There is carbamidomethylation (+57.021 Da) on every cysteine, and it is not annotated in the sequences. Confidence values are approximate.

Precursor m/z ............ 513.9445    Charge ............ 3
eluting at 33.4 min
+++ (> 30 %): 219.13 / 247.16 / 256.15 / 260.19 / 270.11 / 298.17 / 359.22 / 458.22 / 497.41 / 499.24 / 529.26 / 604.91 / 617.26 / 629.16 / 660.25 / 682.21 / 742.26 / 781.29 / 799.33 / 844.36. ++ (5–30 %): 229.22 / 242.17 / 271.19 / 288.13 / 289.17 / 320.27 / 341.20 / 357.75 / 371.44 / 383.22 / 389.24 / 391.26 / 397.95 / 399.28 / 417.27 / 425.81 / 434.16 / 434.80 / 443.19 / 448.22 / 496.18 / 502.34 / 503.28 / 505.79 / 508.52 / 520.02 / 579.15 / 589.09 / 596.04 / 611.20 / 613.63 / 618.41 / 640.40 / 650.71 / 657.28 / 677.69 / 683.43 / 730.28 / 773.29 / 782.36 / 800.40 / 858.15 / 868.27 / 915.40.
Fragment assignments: y2+ +LK at 260.19, y3+ +E at 389.24, y4+ +L at 502.34, y5+ +D at 617.26, y6+ +L at 730.28, y7++ +H at 434.16, y8++ +E at 499.24, y10++ +QT at 613.63, y11++ +K at 677.69, b3+ +WKQ at 443.19, b8++ at 520.02, y2-H2O+ at 242.17
First choice: WKQTEHLDLELK, 99%
Elemental formula: C70H110N18O21
Calculated mass: 1538.8093 Da
Observed mass: 1538.812 Da

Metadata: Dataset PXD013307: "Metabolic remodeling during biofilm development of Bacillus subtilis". Organism of origin: Bacillus subtilis subsp. subtilis NCIB 3610 = ATCC 6051 = DSM 10. Protein digestion was performed with trypsin. Acquired with HCD fragmentation. Fragment masses are of low resolution, good to about 0.5 m/z.